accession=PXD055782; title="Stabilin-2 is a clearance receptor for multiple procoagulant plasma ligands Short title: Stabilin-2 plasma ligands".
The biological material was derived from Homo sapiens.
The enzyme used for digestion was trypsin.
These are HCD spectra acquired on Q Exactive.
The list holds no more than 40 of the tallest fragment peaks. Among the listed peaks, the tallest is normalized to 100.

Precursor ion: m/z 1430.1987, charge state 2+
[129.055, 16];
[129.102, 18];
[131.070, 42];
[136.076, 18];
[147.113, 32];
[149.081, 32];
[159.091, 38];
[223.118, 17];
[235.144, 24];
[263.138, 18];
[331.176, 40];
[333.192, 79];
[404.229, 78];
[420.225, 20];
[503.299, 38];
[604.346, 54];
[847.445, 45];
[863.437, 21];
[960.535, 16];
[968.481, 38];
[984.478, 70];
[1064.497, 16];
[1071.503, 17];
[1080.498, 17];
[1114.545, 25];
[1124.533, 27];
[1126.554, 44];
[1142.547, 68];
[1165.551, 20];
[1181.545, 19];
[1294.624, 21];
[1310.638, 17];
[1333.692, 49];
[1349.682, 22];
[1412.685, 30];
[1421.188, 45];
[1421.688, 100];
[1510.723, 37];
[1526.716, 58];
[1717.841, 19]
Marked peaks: -
Rank 1: no reliable match